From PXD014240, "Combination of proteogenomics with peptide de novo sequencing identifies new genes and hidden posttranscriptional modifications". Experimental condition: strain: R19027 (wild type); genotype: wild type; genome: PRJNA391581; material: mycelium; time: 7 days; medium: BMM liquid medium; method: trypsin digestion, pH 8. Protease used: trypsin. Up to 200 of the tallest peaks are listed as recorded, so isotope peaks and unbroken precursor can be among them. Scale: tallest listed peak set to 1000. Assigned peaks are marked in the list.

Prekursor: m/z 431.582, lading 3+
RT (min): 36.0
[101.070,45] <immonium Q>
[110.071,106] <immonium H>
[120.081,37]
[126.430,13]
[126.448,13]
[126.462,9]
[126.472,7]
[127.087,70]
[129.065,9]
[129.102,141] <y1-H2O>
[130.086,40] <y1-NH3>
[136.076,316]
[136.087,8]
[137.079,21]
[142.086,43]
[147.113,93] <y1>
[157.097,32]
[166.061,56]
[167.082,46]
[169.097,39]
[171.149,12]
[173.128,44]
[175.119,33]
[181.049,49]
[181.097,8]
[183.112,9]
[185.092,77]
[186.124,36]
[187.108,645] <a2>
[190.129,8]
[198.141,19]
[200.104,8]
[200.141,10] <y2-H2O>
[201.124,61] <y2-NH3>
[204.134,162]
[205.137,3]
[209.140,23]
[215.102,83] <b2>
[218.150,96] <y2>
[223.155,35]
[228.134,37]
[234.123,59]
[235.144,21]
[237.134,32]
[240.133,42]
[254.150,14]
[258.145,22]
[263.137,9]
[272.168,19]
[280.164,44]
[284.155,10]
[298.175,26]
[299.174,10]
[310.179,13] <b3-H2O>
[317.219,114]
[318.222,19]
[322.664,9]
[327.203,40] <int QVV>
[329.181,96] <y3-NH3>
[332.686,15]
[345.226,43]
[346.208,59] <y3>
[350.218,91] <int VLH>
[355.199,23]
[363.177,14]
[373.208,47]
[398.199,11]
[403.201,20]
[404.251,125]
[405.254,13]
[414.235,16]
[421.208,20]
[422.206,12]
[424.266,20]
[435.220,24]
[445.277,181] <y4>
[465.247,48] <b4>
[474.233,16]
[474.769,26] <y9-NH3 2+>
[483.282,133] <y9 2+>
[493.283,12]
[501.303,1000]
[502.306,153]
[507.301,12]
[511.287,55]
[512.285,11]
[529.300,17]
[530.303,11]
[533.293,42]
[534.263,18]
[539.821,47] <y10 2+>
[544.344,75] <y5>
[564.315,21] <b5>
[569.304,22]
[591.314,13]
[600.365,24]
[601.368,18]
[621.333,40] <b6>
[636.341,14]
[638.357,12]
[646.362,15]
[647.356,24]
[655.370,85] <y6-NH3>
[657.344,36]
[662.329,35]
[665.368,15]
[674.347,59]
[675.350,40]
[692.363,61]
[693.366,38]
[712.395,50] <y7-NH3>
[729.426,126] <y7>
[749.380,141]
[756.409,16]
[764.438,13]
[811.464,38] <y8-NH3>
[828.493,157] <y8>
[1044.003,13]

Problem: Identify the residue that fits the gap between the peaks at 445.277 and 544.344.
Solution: The spacing of 99.067 matches valine (V), whose residue mass is 99.068.

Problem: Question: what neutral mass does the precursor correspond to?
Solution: 1291.724 Da; that is (m/z − 1.00728) times 3.

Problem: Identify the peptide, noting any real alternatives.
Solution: DVLHVGQVVQAK
Chance of being right: 0.99
Other candidates: none close

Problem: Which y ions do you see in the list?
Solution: y1, y2, y3, y4, y5, y7, y8, y9 and y10.

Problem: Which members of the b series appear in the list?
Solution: b2, b4, b5 and b6.

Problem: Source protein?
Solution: Transcription elongation factor Spt6 (SMACR_06525, A0A8S8ZCZ9), residues 1139 to 1150.